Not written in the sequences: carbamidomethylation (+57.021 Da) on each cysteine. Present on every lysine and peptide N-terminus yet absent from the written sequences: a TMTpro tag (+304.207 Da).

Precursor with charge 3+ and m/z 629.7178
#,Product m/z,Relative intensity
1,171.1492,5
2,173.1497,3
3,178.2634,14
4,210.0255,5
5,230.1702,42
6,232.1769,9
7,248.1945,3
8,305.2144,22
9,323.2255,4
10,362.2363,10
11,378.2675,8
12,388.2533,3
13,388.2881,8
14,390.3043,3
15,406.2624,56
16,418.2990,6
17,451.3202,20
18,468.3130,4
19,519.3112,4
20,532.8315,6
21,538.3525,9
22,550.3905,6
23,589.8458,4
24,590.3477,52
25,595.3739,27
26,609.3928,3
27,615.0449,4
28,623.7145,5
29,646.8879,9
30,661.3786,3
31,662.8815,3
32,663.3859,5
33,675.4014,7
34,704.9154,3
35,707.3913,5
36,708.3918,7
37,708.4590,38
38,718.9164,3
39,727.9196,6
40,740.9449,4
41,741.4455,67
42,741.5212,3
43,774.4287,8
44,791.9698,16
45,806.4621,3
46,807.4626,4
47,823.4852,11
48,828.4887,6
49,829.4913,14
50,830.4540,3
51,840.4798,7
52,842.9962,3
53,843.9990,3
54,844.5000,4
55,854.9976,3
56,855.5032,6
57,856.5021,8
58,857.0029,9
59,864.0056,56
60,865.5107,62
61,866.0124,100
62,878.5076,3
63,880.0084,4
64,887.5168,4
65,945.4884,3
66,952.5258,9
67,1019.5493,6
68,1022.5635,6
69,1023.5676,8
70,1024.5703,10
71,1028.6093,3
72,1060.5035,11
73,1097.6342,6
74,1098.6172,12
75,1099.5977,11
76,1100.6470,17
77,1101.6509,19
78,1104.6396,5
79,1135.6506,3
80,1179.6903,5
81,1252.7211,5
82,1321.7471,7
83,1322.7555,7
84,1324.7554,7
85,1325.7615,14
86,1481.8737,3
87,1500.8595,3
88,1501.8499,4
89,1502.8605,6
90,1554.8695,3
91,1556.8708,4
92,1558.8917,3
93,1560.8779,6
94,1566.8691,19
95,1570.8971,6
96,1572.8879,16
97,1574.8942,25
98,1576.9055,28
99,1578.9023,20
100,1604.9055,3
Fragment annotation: intact tag = 305.2144, a1 = 378.2675, b1 = 406.2624, y1 = 451.3202, b3²⁺ = 468.3130, b4²⁺ = 532.8315, y2 = 538.3525, b5²⁺ = 590.3477, y3 = 595.3739, precursor-H2O³⁺ = 623.7145, b6²⁺ = 646.8879, b7²⁺ = 675.4014, y4 = 708.4590, b8²⁺ = 718.9164, y8²⁺ = 741.4455, internal-PKED = 774.4287, y5-NH3 = 806.4621, y5 = 823.4852, internal-PKEDL = 887.5168, y6 = 952.5258, b5 = 1179.6903, y8 = 1481.8737
Rank 1: TPKEDLGSK, 99%
Molecular formula: C65[13C]21H146N14[15N]6O25 | Monoisotopic mass: 1886.1295 Da | Share of listed intensity explained: 32% | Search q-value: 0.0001 | Taxon: Mus musculus

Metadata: The material is from Mus musculus. Experimental condition: material: heart. Proteolysis: trypsin. How were the spectra acquired? On Orbitrap Fusion Lumos, using HCD.